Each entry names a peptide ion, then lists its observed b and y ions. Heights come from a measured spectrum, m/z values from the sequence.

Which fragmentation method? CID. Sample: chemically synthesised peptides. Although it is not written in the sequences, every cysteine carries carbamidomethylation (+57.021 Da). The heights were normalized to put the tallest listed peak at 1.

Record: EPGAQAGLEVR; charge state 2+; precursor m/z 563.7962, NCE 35
175.119 = 0.06 <y1>
227.103 = 0.01 <b2>
274.187 = 0.21 <y2>
284.124 = 0.01 <b3>
287.171 = 0.01 <y5²⁺>
355.161 = 0.01 <b4>
386.719 = 0.04 <y7²⁺>
403.230 = 0.39 <y3>
422.238 = 0.01 <y8²⁺>
450.749 = 0.08 <y9²⁺>
483.220 = 0.01 <b5>
499.275 = 0.03 <y10²⁺>
516.314 = 0.10 <y4>
573.336 = 0.77 <y5>
611.278 = 0.01 <b7>
644.373 = 1.00 <y6>
724.362 = 0.01 <b8>
772.431 = 0.30 <y7>
843.468 = 0.01 <y8>
853.405 = 0.03 <b9>
900.490 = 0.03 <y9>
952.473 = 0.01 <b10>
997.543 = 0.01 <y10>

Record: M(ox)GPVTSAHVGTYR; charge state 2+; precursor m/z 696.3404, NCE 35
205.064 = 0.02 <b2>
302.117 = 0.06 <b3>
338.182 = 0.12 <y2>
399.184 = 0.04 <b8²⁺>
401.185 = 0.19 <b4>
402.212 = 0.08 <y7²⁺>
439.230 = 0.18 <y3>
477.229 = 0.03 <b10²⁺>
496.251 = 1.00 <y4>
502.233 = 0.21 <b5>
545.786 = 0.07 <y10²⁺>
589.265 = 0.10 <b6>
594.312 = 0.84 <y11²⁺>
595.320 = 0.44 <y5>
609.285 = 0.06 <b12²⁺>
622.823 = 0.13 <y12²⁺>
660.302 = 0.21 <b7>
732.379 = 0.65 <y6>
797.361 = 0.18 <b8>
803.416 = 0.36 <y7>
890.448 = 0.92 <y8>
896.429 = 0.52 <b9>
953.451 = 0.08 <b10>
991.496 = 0.87 <y9>
1054.499 = 0.10 <b11>
1090.564 = 0.11 <y10>
1187.617 = 0.08 <y11>
1217.562 = 0.13 <b12>
1244.638 = 0.09 <y12>

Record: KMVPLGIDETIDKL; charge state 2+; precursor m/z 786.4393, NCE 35
260.143 = 0.06 <b2>
260.197 = 0.06 <y2>
359.211 = 0.21 <b3>
370.230 = 0.01 <b7²⁺>
375.224 = 0.04 <y3>
417.216 = 0.01 <y7²⁺>
456.264 = 0.01 <b4>
473.758 = 0.01 <y8²⁺>
488.308 = 0.02 <y4>
492.265 = 0.01 <b9²⁺>
502.269 = 0.01 <y9²⁺>
569.348 = 0.06 <b5>
589.356 = 0.05 <y5>
599.331 = 0.01 <b11²⁺>
607.337 = 0.12 <y11²⁺>
626.369 = 0.03 <b6>
656.844 = 0.13 <b12²⁺>
656.872 = 0.13 <y12²⁺>
718.398 = 0.12 <y6>
720.892 = 0.14 <b13²⁺>
722.392 = 0.03 <y13²⁺>
739.453 = 0.18 <b7>
833.425 = 0.11 <y7>
854.480 = 0.17 <b8>
946.509 = 0.03 <y8>
983.523 = 0.06 <b9>
1003.531 = 0.13 <y9>
1084.571 = 0.06 <b10>
1116.615 = 0.04 <y10>
1197.655 = 0.22 <b11>
1213.667 = 1.00 <y11>
1312.682 = 0.41 <b12>
1312.736 = 0.41 <y12>
1440.777 = 0.01 <b13>
1443.776 = 0.11 <y13>

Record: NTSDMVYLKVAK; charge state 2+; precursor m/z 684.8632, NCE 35
216.098 = 0.14 <b2>
218.150 = 0.10 <y2>
303.130 = 0.05 <b3>
317.218 = 0.23 <y3>
361.234 = 0.02 <y6²⁺>
418.157 = 0.17 <b4>
445.313 = 0.28 <y4>
476.288 = 0.14 <y8²⁺>
533.802 = 0.20 <y9²⁺>
558.397 = 0.30 <y5>
576.292 = 0.09 <b10²⁺>
577.318 = 0.87 <y10²⁺>
611.810 = 0.15 <b11²⁺>
627.842 = 0.52 <y11²⁺>
648.266 = 0.30 <b6>
721.461 = 1.00 <y6>
811.329 = 0.06 <b7>
820.529 = 0.65 <y7>
924.413 = 0.10 <b8>
951.570 = 0.60 <y8>
1052.508 = 0.11 <b9>
1066.597 = 0.43 <y9>
1151.577 = 0.29 <b10>
1153.629 = 0.82 <y10>
1222.614 = 0.30 <b11>
1254.676 = 0.01 <y11>